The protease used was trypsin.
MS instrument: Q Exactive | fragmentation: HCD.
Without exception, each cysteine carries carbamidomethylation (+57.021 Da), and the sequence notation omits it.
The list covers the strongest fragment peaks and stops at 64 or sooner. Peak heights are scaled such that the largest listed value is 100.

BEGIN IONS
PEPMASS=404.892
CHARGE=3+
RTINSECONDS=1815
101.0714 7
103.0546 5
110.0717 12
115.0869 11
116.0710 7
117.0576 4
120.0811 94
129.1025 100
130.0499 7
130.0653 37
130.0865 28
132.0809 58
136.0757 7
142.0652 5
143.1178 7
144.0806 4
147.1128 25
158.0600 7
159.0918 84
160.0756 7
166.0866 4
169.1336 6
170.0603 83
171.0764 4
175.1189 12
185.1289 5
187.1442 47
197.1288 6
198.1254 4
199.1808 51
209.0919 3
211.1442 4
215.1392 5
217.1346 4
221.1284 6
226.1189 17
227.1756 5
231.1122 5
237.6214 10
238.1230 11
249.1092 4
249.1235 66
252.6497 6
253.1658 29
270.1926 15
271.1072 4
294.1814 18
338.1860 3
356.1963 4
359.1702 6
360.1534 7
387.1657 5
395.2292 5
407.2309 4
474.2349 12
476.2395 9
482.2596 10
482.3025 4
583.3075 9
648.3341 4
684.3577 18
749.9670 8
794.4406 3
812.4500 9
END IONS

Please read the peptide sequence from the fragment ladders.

For the precursor at m/z 404.892 in charge state 3+, the neutral mass is 1211.654 Da.

The y ions, taken from the C-terminus, build up from water plus a proton (19.018):
y1 147.1128: +128.0950 = K
y2 294.1814: +147.0686 = F
y3 395.2292: +101.0478 = T
y4 482.2596: +87.0304 = S
y5 583.3075: +101.0479 = T
y6 684.3577: +101.0502 = T
y7 812.4500: +128.0923 = K
The last y ion falls 400.21 short of MH+, which corresponds to an unread stretch

Sequence with mass gaps: [400.21 Da]KTTSTFK.

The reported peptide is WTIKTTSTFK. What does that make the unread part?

400.21 = WTI (calculated 400.211)
Total: 1211.655 Da calculated, 1211.654 Da from the precursor.

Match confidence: 0.99
Ion assignments: 120.0811 = imm(F), 129.1025 = y1-H2O, 130.0865 = y1-NH3, 147.1128 = y1, 159.0918 = imm(W), 294.1814 = y2, 395.2292 = y3, 482.2596 = y4, 583.3075 = y5, 684.3577 = y6, 794.4406 = y7-H2O, 812.4500 = y7